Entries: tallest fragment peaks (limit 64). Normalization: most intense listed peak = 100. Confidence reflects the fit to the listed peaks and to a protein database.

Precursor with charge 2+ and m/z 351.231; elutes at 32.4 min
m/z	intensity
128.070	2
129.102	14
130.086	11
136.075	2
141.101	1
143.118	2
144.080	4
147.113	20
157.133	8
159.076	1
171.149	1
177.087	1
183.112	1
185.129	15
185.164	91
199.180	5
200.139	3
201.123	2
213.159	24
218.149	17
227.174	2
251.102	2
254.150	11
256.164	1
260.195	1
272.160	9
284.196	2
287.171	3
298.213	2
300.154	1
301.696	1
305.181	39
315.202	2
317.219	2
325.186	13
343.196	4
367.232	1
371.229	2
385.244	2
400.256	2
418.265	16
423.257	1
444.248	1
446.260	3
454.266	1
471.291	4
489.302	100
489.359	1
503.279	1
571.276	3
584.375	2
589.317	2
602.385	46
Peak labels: y5 489.302, a2 185.164, y6 602.385, b2 213.159, y1 147.113, y4 418.265, internal-IA 185.129, y1-H2O 129.102, y1-NH3 130.086, internal-TIG-H2O 254.150, internal-TIG 272.160, internal-IA-CO 157.133, internal-ATIG 343.196, y5-H2O 471.291, y4-NH3²⁺ 201.123, y3 317.219, b3 284.196, y4-H2O 400.256, b4 385.244, y6-H2O 584.375, b4-H2O 367.232, y6²⁺ 301.696
Best candidate: VIATIGK
Confidence: 98%
Alternative assignments: none
Modifications: none
Chemical formula: C32H60N8O9
Explained intensity: 76%
Bond coverage: 5 of 6

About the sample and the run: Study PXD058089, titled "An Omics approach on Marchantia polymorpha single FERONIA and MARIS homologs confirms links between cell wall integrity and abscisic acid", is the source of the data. The sample was taken from Marchantia polymorpha. Recorded for this sample: run type: fraction series; material: thallus with rhizoids; pooled conditions: Tak-1, Tak-2, Mpfer-1, Mpmri-1; extract: strong cation exchange fractionation; fraction: SCX fraction 5. Enzyme used for proteolysis: trypsin. Run on Q Exactive Plus, fragmented with HCD.